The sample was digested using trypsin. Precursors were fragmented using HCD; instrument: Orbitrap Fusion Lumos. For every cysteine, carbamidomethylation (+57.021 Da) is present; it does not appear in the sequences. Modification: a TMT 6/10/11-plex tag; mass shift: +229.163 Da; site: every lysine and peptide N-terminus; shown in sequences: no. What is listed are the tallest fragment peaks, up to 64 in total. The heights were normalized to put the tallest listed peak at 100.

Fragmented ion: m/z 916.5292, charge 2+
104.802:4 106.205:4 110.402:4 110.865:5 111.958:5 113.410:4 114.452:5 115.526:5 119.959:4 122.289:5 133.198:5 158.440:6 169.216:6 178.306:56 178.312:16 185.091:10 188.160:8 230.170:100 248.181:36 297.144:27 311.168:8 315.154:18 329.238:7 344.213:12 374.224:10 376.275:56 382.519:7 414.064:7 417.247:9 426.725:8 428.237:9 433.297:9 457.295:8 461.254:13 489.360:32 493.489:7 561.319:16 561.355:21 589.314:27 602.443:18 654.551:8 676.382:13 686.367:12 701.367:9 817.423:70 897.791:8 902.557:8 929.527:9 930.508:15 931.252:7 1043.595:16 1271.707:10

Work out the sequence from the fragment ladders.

At charge 2+, a precursor m/z of 916.5292 gives a neutral mass of 1831.044 Da.

From a start of water plus a proton (19.018), the y ions read from the C-terminal end:
y1 376.275: +357.257 = K(+229.16)
y2 433.297: +57.022 = G
y3 561.355: +128.058 = Q
y4 676.382: +115.027 = D
y6 902.557: +226.175 = maybe L/I + L/I
Delta (MH+ - last y): 929.49 = a gap (residues unknown)

b series, read from the N-terminus, beginning at a proton (1.007):
b2 374.224: +373.217 = perhaps G + S, after taking off the terminal +229.16 (order unknown)
b3 461.254: +87.030 = S
b4 589.314: +128.060 = Q
b6 817.423: +228.109 = perhaps D + L/I, or E + V, or M + P (order unknown)
b7 930.508: +113.085 = L/I
b8 1043.595: +113.087 = L/I
b10 1271.707: +228.112 = perhaps D + L/I, or E + V, or M + P (order unknown)
(MH+ - H2O) less the final b ion: 542.33 = a gap (residues unknown)

Across the two ladders, b 1043.595 to the complement of y 676.382: 113.08 = L/I

What the steps support is [gap 373.217]SQ[gap 228.109]LLLDQGK; they leave the rest open. L is written for L/I.

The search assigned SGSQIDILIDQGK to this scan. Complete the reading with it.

373.217: [TMT6plex]-SG, 373.216 by calculation
228.109: ID, 228.111 by calculation
Calculated mass 1831.046 Da; observed 1831.044 Da.

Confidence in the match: 0.99
Peak identities: cleaved tag (230.170), b6 (817.423), y1 (376.275), b4 (589.314), y3 (561.355), a4 (561.319), b8 (1043.595), b7 (930.508), b3 (461.254), y4 (676.382), b2 (374.224), b10 (1271.707), y2 (433.297), y6 (902.557)